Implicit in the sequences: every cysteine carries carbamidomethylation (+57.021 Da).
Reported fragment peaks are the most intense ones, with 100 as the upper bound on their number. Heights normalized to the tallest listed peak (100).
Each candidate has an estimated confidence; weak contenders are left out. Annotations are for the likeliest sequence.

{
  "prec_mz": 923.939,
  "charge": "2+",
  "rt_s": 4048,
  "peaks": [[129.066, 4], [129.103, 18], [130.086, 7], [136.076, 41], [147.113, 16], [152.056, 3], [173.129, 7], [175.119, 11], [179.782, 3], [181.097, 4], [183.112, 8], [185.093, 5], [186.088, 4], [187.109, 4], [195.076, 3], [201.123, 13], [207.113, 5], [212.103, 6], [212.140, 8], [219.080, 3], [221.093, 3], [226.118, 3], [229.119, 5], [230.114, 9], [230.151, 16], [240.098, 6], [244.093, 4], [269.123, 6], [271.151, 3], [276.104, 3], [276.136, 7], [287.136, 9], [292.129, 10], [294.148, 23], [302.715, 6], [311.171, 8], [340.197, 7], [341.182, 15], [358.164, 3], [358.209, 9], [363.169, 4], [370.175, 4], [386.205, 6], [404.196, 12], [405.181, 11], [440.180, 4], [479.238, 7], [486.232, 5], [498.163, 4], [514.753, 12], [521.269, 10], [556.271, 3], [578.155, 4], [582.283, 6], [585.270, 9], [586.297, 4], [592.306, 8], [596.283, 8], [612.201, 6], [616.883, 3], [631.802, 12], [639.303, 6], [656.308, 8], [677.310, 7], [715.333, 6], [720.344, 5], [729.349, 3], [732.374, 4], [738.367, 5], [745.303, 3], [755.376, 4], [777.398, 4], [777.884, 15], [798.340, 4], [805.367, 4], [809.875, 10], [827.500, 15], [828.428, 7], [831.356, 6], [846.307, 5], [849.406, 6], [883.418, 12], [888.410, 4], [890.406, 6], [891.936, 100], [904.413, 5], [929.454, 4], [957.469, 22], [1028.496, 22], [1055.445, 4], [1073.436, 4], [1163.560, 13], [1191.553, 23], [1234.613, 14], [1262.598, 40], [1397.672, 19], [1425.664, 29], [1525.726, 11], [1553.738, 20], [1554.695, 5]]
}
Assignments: 147.113 y1 +K, 294.148 y2 +M(+15.99), 585.270 y4 +YQ, 656.308 y5 +A, 890.406 y7 +AY, 809.875 y13^2, 229.119 b2 +VE, 586.297 b5 +SRN, 715.333 b6 +E, 828.428 b7 +L, 957.469 b8 +E, 479.238 b8^2, 1028.496 b9 +A, 514.753 b9^2, 1191.553 b10 +Y, 596.283 b10^2, 1262.598 b11 +A, 631.802 b11^2, 1425.664 b12 +Y, 1553.738 b13 +Q, 129.103 y1-H2O, 130.086 y1-NH3, 230.151 y2-CH4SO, 276.136 y2-H2O, 358.209 y3-CH4SO, 404.196 y3-H2O, 405.181 y3-NH3, 521.269 y4-CH4SO, 592.306 y5-CH4SO, 755.376 y6-CH4SO, 777.884 y13-CH4SO^2, 201.123 a2, 1234.613 a11, 1397.672 a12, 1525.726 a13, 891.936 precursor-CH4SO^2, 363.169 AYQ internal, 136.076 Y immonium
Match: VESRNELEAYAYQM(+15.99)K
Confidence in the match: almost certain
Modifications: oxidation on M14
Monoisotopic mass: 1845.8567 Da
Matched intensity: 64%
Bonds covered: 11 of 14
Observed mass: 1845.863 Da
Residues the ladder does not order: V1-E2, S3-N5

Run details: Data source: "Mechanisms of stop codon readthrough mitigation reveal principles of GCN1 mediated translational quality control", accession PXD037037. The study covers Caenorhabditis elegans and Homo sapiens. Proteins were digested with trypsin. Instrument: Q Exactive HF (fragmentation by HCD).